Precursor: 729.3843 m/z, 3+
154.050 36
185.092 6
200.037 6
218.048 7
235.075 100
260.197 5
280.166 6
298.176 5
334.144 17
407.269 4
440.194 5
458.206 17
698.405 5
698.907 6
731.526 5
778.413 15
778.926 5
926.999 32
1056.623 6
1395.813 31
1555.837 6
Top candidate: SM[Oxidation]VPSIC[Carbamidomethyl]PLETLHNALFLK, 90%
Elemental formula: C98H160N24O28S2
Calculated monoisotopic mass: 2185.1275 Da
Explained intensity: 80%
Cleavages seen: 7 of 18
Taxon: Mus musculus
Measured neutral mass: 2185.131 Da
Termini: one end was not made by the enzyme
Residues whose order the peaks leave open: S1-M2, P4-I6, P8-E10, T11-L16, L18-K19
Fragment assignments:
b(2)	235.075
y(16)++	926.999
y(12)	1395.813
b(3)	334.144
int. PSIC[Carbamidomethyl]	458.206
y(13)++	778.413
int. PS	185.092
y(13)	1555.837
y(9)	1056.623
y(12)++ isotope	698.907
int. PSI-H2O	280.166
y(12)++	698.405
int. PSI	298.176
y(2)	260.197
y(3)	407.269

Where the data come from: Source organism: Mus musculus. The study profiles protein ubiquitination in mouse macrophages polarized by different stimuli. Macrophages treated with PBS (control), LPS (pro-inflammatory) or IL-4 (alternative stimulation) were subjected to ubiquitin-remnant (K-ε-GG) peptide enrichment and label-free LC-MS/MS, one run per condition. Sample conditions: material: macrophages; treatment: interleukin-4; extract: K-ε-GG ubiquitin remnant peptide enrichment. Protein cleavage by trypsin. Instrument: Q Exactive; fragmentation: HCD.